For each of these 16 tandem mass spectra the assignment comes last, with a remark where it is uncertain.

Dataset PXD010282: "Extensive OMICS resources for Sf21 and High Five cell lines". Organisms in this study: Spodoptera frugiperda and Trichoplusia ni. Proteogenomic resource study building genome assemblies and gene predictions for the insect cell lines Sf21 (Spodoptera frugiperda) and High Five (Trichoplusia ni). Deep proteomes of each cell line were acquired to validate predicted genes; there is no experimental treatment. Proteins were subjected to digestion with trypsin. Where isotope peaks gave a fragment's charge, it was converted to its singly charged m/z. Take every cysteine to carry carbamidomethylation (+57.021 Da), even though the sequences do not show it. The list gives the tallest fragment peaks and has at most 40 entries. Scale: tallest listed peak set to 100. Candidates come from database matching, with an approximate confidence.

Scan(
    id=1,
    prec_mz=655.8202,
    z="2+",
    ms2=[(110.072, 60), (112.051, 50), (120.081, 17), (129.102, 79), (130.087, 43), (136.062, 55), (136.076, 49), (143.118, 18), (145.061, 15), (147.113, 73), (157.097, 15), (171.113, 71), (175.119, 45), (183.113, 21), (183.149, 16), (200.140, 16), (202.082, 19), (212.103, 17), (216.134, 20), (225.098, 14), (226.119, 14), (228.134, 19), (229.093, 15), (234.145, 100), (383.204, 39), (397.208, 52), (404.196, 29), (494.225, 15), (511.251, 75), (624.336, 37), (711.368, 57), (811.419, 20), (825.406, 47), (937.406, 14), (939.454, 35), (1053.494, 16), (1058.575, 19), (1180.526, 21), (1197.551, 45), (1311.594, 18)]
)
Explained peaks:
| m/z | ion |
|---|---|
| 147.113 | y1 |
| 234.145 | y2 |
| 397.208 | y3 |
| 511.251 | y4 |
| 624.336 | y5 |
| 711.368 | y6 |
| 825.406 | y7 |
| 939.454 | y8 |
| 1053.494 | y9 |
| 1197.551 | y11 |
| 171.113 | b2 |
| 129.102 | y1-H2O |
| 130.087 | y1-NH3 |
| 216.134 | y2-H2O |
| 494.225 | y4-NH3 |
| 1180.526 | y11-NH3 |
| 143.118 | a2 |
| 145.061 | int(GS) |
| 200.140 | int(LN-CO) |
| 202.082 | int(SN) |
| 228.134 | int(LN) |
| 229.093 | int(NN) |
| 136.076 | immonium Y |
Matches:
1. IGSNNNSLNYSK (0.99)
Share of listed intensity explained: 67%; Bond coverage: 11 of 11; Order not shown by the fragments: none

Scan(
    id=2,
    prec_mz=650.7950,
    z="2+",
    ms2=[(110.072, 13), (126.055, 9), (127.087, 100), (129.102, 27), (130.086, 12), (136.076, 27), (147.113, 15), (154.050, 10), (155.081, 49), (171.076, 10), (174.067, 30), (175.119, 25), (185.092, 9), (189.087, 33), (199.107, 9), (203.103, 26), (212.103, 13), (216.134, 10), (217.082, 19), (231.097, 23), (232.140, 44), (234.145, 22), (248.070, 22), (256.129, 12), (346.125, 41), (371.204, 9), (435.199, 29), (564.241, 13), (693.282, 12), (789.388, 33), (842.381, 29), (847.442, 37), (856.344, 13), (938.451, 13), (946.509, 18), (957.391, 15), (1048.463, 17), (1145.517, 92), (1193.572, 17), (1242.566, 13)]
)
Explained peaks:
| m/z | ion |
|---|---|
| 147.113 | y1 |
| 234.145 | y2 |
| 371.204 | y3 |
| 842.381 | y7 |
| 231.097 | b2 |
| 346.125 | b3 |
| 129.102 | y1-H2O |
| 130.086 | y1-NH3 |
| 216.134 | y2-H2O |
| 203.103 | a2 |
| 110.072 | immonium H |
Matches:
1. TEDLPNMEHSK (0.99)
Share of listed intensity explained: 23%; Bond coverage: 6 of 10; Order not shown by the fragments: T1-E2, P5-E8

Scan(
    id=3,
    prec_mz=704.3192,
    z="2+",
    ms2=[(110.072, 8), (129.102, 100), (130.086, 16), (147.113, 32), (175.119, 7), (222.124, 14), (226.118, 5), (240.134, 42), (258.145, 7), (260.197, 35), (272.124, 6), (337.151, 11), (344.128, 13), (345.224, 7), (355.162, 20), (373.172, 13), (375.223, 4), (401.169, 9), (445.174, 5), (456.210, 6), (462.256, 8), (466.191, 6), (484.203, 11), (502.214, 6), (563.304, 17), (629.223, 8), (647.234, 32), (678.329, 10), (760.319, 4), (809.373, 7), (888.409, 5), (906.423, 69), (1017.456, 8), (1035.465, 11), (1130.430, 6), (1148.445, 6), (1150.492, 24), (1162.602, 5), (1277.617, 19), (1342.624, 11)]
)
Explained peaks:
| m/z | ion |
|---|---|
| 147.113 | y1 |
| 260.197 | y2 |
| 375.223 | y3 |
| 462.256 | y4 |
| 563.304 | y5 |
| 678.329 | y6 |
| 809.373 | y7 |
| 906.423 | y8 |
| 1035.465 | y9 |
| 1150.492 | y10 |
| 258.145 | b2 |
| 373.172 | b3 |
| 502.214 | b4 |
| 1148.445 | b10 |
| 129.102 | y1-H2O |
| 130.086 | y1-NH3 |
| 888.409 | y8-H2O |
| 1017.456 | y9-H2O |
| 240.134 | b2-H2O |
| 355.162 | b3-H2O |
| 484.203 | b4-H2O |
| 1130.430 | b10-H2O |
| 344.128 | int(PMD) |
| 445.174 | int(PMDT) |
| 647.234 | int(PMDTSD) |
Matches:
1. EKDEPMDTSDIK (0.99)
Share of listed intensity explained: 80%; Bond coverage: 10 of 11; Order not shown by the fragments: E1-K2

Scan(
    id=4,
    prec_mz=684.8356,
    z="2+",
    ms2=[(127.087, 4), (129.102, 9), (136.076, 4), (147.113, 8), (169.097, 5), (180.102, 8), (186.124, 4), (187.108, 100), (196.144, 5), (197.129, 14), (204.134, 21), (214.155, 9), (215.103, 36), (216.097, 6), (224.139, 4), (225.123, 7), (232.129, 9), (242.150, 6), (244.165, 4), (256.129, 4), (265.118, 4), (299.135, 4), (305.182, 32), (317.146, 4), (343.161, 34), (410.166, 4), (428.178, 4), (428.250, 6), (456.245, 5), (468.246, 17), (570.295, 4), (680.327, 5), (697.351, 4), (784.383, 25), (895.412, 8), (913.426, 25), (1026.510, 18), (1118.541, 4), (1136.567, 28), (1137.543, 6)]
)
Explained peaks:
| m/z | ion |
|---|---|
| 147.113 | y1 |
| 204.134 | y2 |
| 305.182 | y3 |
| 468.246 | y4 |
| 697.351 | y6 |
| 784.383 | y7 |
| 913.426 | y8 |
| 1026.510 | y9 |
| 215.103 | b2 |
| 343.161 | b3 |
| 456.245 | b4 |
| 129.102 | y1-H2O |
| 186.124 | y2-H2O |
| 680.327 | y6-NH3 |
| 895.412 | y8-H2O |
| 1136.567 | y10-H2O |
| 1137.543 | y10-NH3 |
| 187.108 | a2 |
| 428.250 | a4 |
| 214.155 | int(QL-CO) |
| 216.097 | int(SQ) |
| 242.150 | int(QL) |
| 265.118 | int(TY) |
| 299.135 | int(SQT-H2O) |
| 317.146 | int(SQT) |
| 136.076 | immonium Y |
Matches:
1. DVQLESQTYTGK (0.99)
Share of listed intensity explained: 84%; Bond coverage: 9 of 11; Order not shown by the fragments: D1-V2, Q7-T8

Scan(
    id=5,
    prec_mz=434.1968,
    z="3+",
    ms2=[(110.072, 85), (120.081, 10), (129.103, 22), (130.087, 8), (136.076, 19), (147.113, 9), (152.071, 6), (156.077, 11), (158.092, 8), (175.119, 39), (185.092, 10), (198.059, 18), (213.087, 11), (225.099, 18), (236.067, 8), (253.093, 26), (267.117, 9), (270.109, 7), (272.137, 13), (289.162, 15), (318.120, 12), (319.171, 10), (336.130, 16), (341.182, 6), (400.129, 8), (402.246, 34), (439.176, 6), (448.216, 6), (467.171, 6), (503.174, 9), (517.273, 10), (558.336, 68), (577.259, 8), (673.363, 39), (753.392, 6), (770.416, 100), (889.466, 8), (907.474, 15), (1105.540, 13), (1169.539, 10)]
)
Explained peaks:
| m/z | ion |
|---|---|
| 175.119 | y1 |
| 289.162 | y2 |
| 402.246 | y3 |
| 558.336 | y5 |
| 673.363 | y6 |
| 770.416 | y7 |
| 907.474 | y8 |
| 158.092 | y1-NH3 |
| 272.137 | y2-NH3 |
| 753.392 | y7-NH3 |
| 889.466 | y8-H2O |
| 467.171 | b4-CH4SO |
| 185.092 | int(PD-CO) |
| 213.087 | int(PD) |
| 225.099 | int(DH-CO) |
| 253.093 | int(DH) |
| 270.109 | int(PDG) |
| 110.072 | immonium H |
Matches:
1. M[Oxidation]MDHPDGVINR (0.60)
2. MM[Oxidation]DHPDGVINR (0.40)
Positional isomers that this scan does not fully resolve.

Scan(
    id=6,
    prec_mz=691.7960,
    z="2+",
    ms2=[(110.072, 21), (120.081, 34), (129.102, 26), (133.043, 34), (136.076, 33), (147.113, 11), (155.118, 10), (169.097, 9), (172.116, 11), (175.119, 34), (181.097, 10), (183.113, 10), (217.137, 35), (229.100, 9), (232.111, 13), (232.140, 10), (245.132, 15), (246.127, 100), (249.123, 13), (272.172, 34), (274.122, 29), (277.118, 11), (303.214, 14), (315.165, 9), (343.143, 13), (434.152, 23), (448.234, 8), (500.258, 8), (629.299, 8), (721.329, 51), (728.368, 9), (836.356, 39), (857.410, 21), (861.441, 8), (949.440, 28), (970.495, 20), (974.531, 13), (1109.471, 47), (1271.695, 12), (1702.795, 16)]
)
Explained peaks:
| m/z | ion |
|---|---|
| 175.119 | y1 |
| 448.234 | y3 |
| 721.329 | y6 |
| 836.356 | y7 |
| 949.440 | y8 |
| 1109.471 | y9 |
| 274.122 | b2 |
| 434.152 | b3 |
| 133.043 | a1 |
| 246.127 | a2 |
Matches:
1. CLCLDGSELCR (0.99)
Share of listed intensity explained: 46%; Bond coverage: 6 of 10; Order not shown by the fragments: C1-L2, G6-E8, L9-C10

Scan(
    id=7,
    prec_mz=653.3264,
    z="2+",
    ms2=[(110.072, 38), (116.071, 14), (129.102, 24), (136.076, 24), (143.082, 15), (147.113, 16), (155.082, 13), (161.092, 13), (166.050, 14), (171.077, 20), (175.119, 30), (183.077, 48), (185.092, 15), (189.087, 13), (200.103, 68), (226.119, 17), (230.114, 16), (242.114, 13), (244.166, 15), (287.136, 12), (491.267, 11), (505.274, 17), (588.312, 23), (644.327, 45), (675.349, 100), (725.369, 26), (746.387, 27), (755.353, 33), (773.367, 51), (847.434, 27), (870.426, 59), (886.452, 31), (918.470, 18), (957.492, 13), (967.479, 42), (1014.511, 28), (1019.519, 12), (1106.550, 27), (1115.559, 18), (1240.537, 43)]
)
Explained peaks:
| m/z | ion |
|---|---|
| 147.113 | y1 |
| 491.267 | y4 |
| 675.349 | y6 |
| 746.387 | y7 |
| 847.434 | y8 |
| 918.470 | y9 |
| 1019.519 | y10 |
| 1106.550 | y11 |
| 200.103 | b2 |
| 287.136 | b3 |
| 129.102 | y1-H2O |
| 183.077 | b2-NH3 |
| 644.327 | prec-H2O++ |
Matches:
1. AQSTATAPSLCAK (0.99)
Share of listed intensity explained: 40%; Bond coverage: 8 of 12; Order not shown by the fragments: A1-Q2, P8-S9, L10-A12

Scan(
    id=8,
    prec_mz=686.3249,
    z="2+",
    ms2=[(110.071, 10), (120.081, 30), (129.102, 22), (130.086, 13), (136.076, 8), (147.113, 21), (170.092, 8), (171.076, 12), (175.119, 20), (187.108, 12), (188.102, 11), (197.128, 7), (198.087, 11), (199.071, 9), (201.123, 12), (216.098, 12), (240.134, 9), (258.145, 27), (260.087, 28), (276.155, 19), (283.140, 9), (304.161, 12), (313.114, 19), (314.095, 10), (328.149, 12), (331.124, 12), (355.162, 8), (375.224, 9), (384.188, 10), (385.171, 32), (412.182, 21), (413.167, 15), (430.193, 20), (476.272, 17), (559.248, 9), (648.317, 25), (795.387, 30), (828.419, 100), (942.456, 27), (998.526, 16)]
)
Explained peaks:
| m/z | ion |
|---|---|
| 147.113 | y1 |
| 276.155 | y2 |
| 375.224 | y3 |
| 476.272 | y4 |
| 648.317 | y6 |
| 795.387 | y7 |
| 942.456 | y8 |
| 216.098 | b2 |
| 331.124 | b3 |
| 430.193 | b4 |
| 129.102 | y1-H2O |
| 130.086 | y1-NH3 |
| 258.145 | y2-H2O |
| 198.087 | b2-H2O |
| 199.071 | b2-NH3 |
| 313.114 | b3-H2O |
| 314.095 | b3-NH3 |
| 412.182 | b4-H2O |
| 413.167 | b4-NH3 |
| 559.248 | b5-H2O |
| 188.102 | a2 |
| 201.123 | int(TV) |
| 120.081 | immonium F |
Matches:
1. QSDVFFGDTVEK (0.99)
Share of listed intensity explained: 56%; Bond coverage: 9 of 11; Order not shown by the fragments: Q1-S2, G7-D8

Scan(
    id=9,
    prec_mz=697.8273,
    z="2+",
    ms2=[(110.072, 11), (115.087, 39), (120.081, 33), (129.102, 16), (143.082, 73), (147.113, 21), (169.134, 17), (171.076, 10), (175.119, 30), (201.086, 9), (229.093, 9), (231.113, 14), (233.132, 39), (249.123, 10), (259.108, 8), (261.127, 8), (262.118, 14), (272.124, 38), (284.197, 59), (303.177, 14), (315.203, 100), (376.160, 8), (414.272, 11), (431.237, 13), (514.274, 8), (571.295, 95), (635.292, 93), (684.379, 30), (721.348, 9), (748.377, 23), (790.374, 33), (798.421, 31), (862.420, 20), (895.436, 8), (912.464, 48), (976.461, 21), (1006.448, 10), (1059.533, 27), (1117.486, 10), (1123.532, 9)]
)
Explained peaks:
| m/z | ion |
|---|---|
| 175.119 | y1 |
| 303.177 | y2 |
| 431.237 | y3 |
| 635.292 | y5 |
| 748.377 | y6 |
| 862.420 | y7 |
| 976.461 | y8 |
| 1123.532 | y9 |
| 143.082 | b2 |
| 272.124 | b3 |
| 514.274 | y4-CH4SO |
| 571.295 | y5-CH4SO |
| 684.379 | y6-CH4SO |
| 798.421 | y7-CH4SO |
| 912.464 | y8-CH4SO |
| 1059.533 | y9-CH4SO |
| 115.087 | a2 |
| 376.160 | int(FNN) |
| 120.081 | immonium F |
Matches:
1. AAEFNNIGM[Oxidation]QQR (0.99)
Share of listed intensity explained: 61%; Bond coverage: 9 of 11; Order not shown by the fragments: G8-M9

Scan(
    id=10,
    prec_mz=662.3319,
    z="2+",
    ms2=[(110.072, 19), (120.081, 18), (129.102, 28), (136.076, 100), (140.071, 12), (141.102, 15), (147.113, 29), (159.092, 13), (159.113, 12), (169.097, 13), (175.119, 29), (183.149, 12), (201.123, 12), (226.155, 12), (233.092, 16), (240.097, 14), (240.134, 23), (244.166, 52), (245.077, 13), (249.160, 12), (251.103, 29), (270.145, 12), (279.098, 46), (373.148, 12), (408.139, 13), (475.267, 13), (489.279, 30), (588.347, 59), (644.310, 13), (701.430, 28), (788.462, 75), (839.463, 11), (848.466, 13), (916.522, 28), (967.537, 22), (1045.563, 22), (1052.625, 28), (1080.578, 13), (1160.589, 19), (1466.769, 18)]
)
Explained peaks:
| m/z | ion |
|---|---|
| 175.119 | y1 |
| 489.279 | y4 |
| 588.347 | y5 |
| 701.430 | y6 |
| 788.462 | y7 |
| 916.522 | y8 |
| 1045.563 | y9 |
| 1160.589 | y10 |
| 279.098 | b2 |
| 408.139 | b3 |
| 251.103 | a2 |
| 201.123 | int(SI) |
| 245.077 | int(DE) |
| 136.076 | immonium Y |
Matches:
1. YDEQSIVNSLR (0.99)
Share of listed intensity explained: 53%; Bond coverage: 8 of 10; Order not shown by the fragments: N8-L10

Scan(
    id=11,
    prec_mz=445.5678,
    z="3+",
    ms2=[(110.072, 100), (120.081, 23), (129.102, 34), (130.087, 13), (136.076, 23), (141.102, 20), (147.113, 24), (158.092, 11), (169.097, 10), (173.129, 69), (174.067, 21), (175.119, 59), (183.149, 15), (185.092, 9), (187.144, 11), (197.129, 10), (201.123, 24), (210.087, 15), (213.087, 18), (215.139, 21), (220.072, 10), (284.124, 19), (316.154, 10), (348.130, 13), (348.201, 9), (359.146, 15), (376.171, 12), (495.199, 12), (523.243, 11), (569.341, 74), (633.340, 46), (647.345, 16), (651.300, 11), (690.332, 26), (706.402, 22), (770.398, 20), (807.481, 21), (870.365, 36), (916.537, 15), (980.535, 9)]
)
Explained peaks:
| m/z | ion |
|---|---|
| 175.119 | y1 |
| 633.340 | y5 |
| 770.398 | y6 |
| 980.535 | y8 |
| 169.097 | b2 |
| 284.124 | b3 |
| 158.092 | y1-NH3 |
| 569.341 | y5-CH4SO |
| 706.402 | y6-CH4SO |
| 916.537 | y8-CH4SO |
| 141.102 | a2 |
| 348.201 | int(PLH) |
| 110.072 | immonium H |
Matches:
1. APDAPLHPLTM[Oxidation]R (0.99)
Share of listed intensity explained: 44%; Bond coverage: 6 of 11; Order not shown by the fragments: A1-P2, P5-L6, P8-M11

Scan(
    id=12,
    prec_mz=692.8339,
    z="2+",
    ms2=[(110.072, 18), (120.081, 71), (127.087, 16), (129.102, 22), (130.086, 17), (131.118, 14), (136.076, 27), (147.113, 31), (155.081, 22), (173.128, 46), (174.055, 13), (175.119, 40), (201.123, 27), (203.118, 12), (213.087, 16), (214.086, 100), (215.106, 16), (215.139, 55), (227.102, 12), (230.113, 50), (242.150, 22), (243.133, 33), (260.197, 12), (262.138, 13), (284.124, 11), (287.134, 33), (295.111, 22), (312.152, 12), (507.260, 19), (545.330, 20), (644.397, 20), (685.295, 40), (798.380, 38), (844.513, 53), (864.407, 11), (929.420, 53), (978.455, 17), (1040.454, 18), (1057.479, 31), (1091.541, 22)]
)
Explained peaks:
| m/z | ion |
|---|---|
| 175.119 | y1 |
| 685.295 | y5 |
| 798.380 | y6 |
| 929.420 | y7 |
| 1057.479 | y8 |
| 287.134 | y2-NH3 |
| 1040.454 | y8-NH3 |
| 136.076 | immonium Y |
Matches:
1. VDIQMLSMYER (0.99)
Share of listed intensity explained: 25%; Bond coverage: 5 of 10; Order not shown by the fragments: V1-I3, S7-E10

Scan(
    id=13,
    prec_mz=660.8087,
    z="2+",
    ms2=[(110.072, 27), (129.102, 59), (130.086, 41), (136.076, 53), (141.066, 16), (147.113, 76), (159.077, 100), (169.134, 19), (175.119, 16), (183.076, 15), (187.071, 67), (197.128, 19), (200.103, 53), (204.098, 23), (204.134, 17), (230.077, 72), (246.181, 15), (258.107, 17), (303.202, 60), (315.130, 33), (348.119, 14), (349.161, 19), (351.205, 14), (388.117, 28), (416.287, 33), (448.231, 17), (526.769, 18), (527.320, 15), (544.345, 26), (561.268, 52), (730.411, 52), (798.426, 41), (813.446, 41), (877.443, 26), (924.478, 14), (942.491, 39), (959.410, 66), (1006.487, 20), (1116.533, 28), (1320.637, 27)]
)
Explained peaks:
| m/z | ion |
|---|---|
| 147.113 | y1 |
| 246.181 | y2 |
| 303.202 | y3 |
| 416.287 | y4 |
| 544.345 | y5 |
| 730.411 | y7 |
| 877.443 | y8 |
| 1006.487 | y9 |
| 187.071 | b2 |
| 315.130 | b3 |
| 129.102 | y1-H2O |
| 130.086 | y1-NH3 |
| 527.320 | y5-NH3 |
| 813.446 | y8-CH4SO |
| 942.491 | y9-CH4SO |
| 1116.533 | y10-H2O |
| 159.077 | a2 |
| 200.103 | int(AQ) |
| 258.107 | int(QE) |
Matches:
1. DAQEM[Oxidation]ADQLGVK (0.99)
Share of listed intensity explained: 58%; Bond coverage: 9 of 11; Order not shown by the fragments: D1-A2, A6-D7

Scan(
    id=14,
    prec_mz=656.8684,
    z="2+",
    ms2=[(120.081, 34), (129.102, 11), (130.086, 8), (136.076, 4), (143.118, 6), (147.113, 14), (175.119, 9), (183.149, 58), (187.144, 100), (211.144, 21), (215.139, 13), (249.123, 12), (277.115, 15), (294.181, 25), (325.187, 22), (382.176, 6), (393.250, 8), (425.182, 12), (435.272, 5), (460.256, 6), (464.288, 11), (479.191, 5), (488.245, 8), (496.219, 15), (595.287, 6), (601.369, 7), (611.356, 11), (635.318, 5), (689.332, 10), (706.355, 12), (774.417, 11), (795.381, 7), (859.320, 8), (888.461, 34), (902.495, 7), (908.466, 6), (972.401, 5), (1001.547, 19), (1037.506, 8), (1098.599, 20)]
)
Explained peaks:
| m/z | ion |
|---|---|
| 147.113 | y1 |
| 294.181 | y2 |
| 393.250 | y3 |
| 464.288 | y4 |
| 611.356 | y5 |
| 774.417 | y6 |
| 888.461 | y7 |
| 1001.547 | y8 |
| 1098.599 | y9 |
| 215.139 | b2 |
| 129.102 | y1-H2O |
| 130.086 | y1-NH3 |
| 187.144 | a2 |
| 183.149 | int(LP-CO) |
| 211.144 | int(LP) |
| 325.187 | int(PLN) |
| 382.176 | int(YFA) |
| 425.182 | int(NYF) |
| 496.219 | int(NYFA) |
| 635.318 | int(PLNYF) |
| 706.355 | int(PLNYFA) |
| 120.081 | immonium F |
| 136.076 | immonium Y |
Matches:
1. TLPLNYFAVFK (0.99)
Share of listed intensity explained: 78%; Bond coverage: 9 of 10; Order not shown by the fragments: T1-L2

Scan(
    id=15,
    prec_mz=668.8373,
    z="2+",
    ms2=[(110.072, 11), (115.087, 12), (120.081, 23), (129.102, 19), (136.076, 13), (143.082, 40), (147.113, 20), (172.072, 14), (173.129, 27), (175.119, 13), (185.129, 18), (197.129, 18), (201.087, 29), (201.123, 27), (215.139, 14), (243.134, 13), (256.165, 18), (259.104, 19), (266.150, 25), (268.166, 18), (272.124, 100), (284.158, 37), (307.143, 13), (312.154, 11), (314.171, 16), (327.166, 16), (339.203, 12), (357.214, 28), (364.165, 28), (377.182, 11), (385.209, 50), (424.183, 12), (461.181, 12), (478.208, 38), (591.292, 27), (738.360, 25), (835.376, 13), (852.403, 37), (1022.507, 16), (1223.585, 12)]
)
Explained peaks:
| m/z | ion |
|---|---|
| 147.113 | y1 |
| 307.143 | y2 |
| 364.165 | y3 |
| 478.208 | y4 |
| 591.292 | y5 |
| 738.360 | y6 |
| 852.403 | y7 |
| 1022.507 | y9 |
| 1223.585 | y11 |
| 201.123 | b2 |
| 129.102 | y1-H2O |
| 461.181 | y4-NH3 |
| 835.376 | y7-NH3 |
| 173.129 | a2 |
| 259.104 | int(SNG) |
| 120.081 | immonium F |
Matches:
1. ISNGLNFLNGCK (0.99)
Share of listed intensity explained: 39%; Bond coverage: 10 of 11; Order not shown by the fragments: G4-L5

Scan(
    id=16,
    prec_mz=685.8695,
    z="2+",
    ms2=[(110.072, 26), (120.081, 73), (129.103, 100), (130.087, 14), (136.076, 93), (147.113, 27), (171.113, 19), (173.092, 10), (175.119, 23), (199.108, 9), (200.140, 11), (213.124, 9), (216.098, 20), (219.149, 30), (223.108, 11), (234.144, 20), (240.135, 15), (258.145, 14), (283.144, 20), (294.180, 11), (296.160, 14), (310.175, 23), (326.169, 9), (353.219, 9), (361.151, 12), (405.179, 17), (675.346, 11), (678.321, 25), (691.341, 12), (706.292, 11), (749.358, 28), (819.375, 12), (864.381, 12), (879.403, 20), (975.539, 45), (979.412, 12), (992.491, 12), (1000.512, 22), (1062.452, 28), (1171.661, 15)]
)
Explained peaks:
| m/z | ion |
|---|---|
| 147.113 | y1 |
| 310.175 | y2 |
| 675.346 | y5 |
| 1000.512 | y8 |
| 129.103 | y1-H2O |
| 130.087 | y1-NH3 |
| 353.219 | b3-H2O |
| 326.169 | int(PEV) |
| 691.341 | int(PEVHLD) |
| 110.072 | immonium H |
| 136.076 | immonium Y |
Matches:
1. KLEPEVHLDYK (0.80)
2. KELPEVHLDYK (0.10)
The peaks leave doubt about the order of one residue pair.